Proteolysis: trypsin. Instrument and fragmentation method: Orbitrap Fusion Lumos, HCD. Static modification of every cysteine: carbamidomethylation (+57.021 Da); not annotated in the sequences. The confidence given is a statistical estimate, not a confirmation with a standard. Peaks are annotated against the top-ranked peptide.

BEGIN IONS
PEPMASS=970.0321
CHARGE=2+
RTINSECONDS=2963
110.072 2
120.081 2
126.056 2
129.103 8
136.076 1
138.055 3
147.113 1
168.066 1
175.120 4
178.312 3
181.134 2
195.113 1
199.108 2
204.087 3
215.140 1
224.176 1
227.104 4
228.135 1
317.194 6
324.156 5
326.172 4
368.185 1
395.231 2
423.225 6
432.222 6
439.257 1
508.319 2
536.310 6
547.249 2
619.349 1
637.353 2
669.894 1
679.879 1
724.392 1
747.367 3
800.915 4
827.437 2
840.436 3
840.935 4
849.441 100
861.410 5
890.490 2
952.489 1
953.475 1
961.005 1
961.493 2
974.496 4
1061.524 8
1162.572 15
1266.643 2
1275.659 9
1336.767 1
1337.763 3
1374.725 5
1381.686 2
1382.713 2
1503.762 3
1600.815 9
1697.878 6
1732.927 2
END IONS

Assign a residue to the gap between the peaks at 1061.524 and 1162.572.
Gap of 101.048 observed, consistent with residue mass 101.048 for threonine (T).

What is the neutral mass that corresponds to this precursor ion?
In daltons, 1938.050, from (m/z − 1.00728) × 2.

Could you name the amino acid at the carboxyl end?
Residue: arginine (R).

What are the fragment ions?
y1 +R at 175.120, y3 +AA at 317.194, y4 +D at 432.222, y5 +D at 547.249, y7 +SI at 747.367, y8 +N at 861.410, y9 +L at 974.496, y10 +S at 1061.524, y11 +T at 1162.572, y12 +L at 1275.659, y13 +V at 1374.725, y14 +E at 1503.762, y15 +P at 1600.815, y15^2 at 800.915, y16 +P at 1697.878, y16^2 at 849.441, y16-H2O^2 at 840.436, y16-NH3^2 at 840.935, b2-H2O at 224.176, PP internal at 195.113, PE-CO internal at 199.108, LT internal at 215.140, PE internal at 227.104, LN internal at 228.135, PPE internal at 324.156, PEV internal at 326.172, PPEV internal at 423.225, PEVL internal at 439.257, PPEVL internal at 536.310

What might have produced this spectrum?
KIPPEVLTSLNSIDDAAR - 99%

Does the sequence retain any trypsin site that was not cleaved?
1, on the C-terminal side of K1.

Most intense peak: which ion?
It is y16^2 at m/z 849.441: the last 16 residues (PPEVLTSLNSIDDAAR), charge 2+.

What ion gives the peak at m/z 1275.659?
m/z 1275.659 represents y12, namely the last 12 residues (LTSLNSIDDAAR), charge 1+.

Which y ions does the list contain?
y1, y3, y4, y5, y7, y8, y9, y10, y11, y12, y13, y14, y15 and y16.